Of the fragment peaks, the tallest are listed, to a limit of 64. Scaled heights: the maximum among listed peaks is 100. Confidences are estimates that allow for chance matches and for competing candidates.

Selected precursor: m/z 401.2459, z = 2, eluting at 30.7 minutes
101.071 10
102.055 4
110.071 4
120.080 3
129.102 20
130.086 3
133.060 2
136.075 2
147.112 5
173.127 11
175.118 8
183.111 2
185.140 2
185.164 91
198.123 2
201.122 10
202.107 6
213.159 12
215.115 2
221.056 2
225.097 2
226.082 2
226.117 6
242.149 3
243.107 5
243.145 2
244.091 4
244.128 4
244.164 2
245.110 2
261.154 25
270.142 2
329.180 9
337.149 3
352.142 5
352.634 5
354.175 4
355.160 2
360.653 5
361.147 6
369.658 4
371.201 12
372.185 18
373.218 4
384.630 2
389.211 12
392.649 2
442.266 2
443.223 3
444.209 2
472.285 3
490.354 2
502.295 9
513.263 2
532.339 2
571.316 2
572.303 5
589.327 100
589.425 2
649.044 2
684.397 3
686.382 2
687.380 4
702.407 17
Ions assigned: y1 147.112 | y2 261.154 | y3 389.211 | y4 502.295 | y5 589.327 | y6 702.407 | b2 213.159 | y1-H2O 129.102 | y1-NH3 130.086 | y2-H2O 243.145 | y2-NH3 244.128 | y3-H2O 371.201 | y3-NH3 372.185 | y5-H2O 571.316 | y5-NH3 572.303 | y6-H2O 684.397 | a2 185.164 | int(IS-CO) 173.127 | int(IS-H2O) 183.111 | int(IS) 201.122 | int(LQ) 242.149 | int(QN) 243.107 | int(SLQ) 329.180 | int(ISLQ) 442.266 | int(SLQN) 443.223 | Q immonium 101.071
Call: VISLQNK
ID confidence: 99%
Modified residues: none; Elemental formula: C35H64N10O11; Theoretical neutral mass: 800.4756 Da; Error: +2.0 ppm; Cleavages seen: 6 of 6; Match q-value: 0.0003; From protein: Galactoside ABC transporter permease (GXM18_24950, A0ABX6JHY8); Organism: Blautia producta; Measured neutral mass: 800.477 Da; Order not shown by the fragments: none

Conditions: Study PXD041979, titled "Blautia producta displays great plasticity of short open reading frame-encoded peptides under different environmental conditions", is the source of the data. The material is from Blautia producta ATCC 27340 = DSM 2950. The sample: strain: DSM 2950; genome: CP039126; material: cells; time: exponential phase; medium: YCFA; extract: low-molecular-weight fraction, basic depletion (ACN/TEAB). The peptides come from proteins digested with trypsin. Precursors were fragmented using HCD.